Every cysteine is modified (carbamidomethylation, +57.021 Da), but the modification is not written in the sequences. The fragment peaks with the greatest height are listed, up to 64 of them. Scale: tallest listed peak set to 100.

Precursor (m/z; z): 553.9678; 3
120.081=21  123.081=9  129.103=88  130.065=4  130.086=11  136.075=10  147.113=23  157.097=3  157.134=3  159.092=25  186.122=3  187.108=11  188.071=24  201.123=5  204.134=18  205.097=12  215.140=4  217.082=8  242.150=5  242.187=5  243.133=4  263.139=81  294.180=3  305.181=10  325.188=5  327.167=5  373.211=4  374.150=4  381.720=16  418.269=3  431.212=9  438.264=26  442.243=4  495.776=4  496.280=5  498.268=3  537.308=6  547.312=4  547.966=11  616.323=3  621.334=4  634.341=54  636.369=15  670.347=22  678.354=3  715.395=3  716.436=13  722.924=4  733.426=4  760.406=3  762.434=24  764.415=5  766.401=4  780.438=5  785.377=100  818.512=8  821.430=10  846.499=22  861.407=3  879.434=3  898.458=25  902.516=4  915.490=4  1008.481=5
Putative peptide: GRDLLDDLKSELTGK (confident, 99%)
Modifications: none
Calculated monoisotopic mass: 1658.8839 Da
Share of listed intensity explained: 61%
Measured neutral mass: 1658.882 Da
Order taken from the database: G1-L4, L5-D6
Fragment matches:
* 129.103 = y1-H2O
* 130.086 = y1-NH3
* 147.113 = y1
* 186.122 = y2-H2O
* 187.108 = y2-NH3
* 201.123 = y4-NH3(2+)
* 204.134 = y2
* 215.140 = internal-LT
* 217.082 = internal-SE
* 242.187 = internal-LK
* 243.133 = internal-EL
* 305.181 = y3
* 327.167 = b6-NH3(2+)
* 373.211 = y7-NH3(2+)
* 381.720 = y7(2+)
* 418.269 = y4
* 431.212 = internal-SELT
* 438.264 = y8(2+)
* 442.243 = b4
* 495.776 = y9(2+)
* 496.280 = y9(2+) 13C
* 537.308 = b5-H2O
* 547.312 = y5
* 547.966 = p-H2O(3+)
* 616.323 = y6-H2O
* 634.341 = y6
* 670.347 = b6
* 678.354 = b12(2+)
* 762.434 = y7
* 785.377 = b7
* 898.458 = b8

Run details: The sample was obtained from Homo sapiens. Fragmentation used: HCD.